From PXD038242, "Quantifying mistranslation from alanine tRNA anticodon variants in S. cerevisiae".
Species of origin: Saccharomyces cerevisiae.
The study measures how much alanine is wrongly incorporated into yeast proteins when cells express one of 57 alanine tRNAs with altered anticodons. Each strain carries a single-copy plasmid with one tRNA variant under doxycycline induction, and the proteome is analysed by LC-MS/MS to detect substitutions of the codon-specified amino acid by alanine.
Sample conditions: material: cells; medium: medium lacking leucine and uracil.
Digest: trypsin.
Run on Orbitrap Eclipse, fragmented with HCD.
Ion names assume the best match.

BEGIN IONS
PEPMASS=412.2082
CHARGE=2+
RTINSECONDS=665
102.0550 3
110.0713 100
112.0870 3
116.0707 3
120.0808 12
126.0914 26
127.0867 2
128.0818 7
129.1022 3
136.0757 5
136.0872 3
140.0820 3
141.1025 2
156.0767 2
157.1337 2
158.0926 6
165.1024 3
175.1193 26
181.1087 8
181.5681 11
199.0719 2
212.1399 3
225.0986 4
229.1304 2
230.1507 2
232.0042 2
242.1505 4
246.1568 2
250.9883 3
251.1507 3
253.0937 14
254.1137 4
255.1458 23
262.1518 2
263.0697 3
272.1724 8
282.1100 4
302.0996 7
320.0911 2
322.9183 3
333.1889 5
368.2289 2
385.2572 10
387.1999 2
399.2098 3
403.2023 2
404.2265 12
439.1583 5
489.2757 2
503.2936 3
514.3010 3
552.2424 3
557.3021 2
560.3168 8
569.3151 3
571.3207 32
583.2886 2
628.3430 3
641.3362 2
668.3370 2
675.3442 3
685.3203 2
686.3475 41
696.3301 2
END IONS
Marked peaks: 175.1193 y1, 272.1724 y2, 385.2572 y3, 514.3010 y4, 571.3207 y5, 686.3475 y6, 253.0937 b2, 439.1583 b4, 552.2424 b5, 158.0926 y1-NH3, 255.1458 y2-NH3, 368.2289 y3-NH3, 668.3370 y6-H2O, 225.0986 a2, 403.2023 prec-H2O++, 302.0996 internal N[+0.9840]GE, 102.0550 imm(E), 110.0713 imm(H), 112.0870 imm(R-NH3)
Putative IDs:
* HN[+0.9840]GELPR [0.99]
Precursor mass error: +4.2 ppm; Share of listed intensity explained: 61%; Cleavages seen: 6 of 6; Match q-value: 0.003; Organism: Saccharomyces cerevisiae; Precursor neutral mass: 822.402 Da; Residues the ladder does not order: none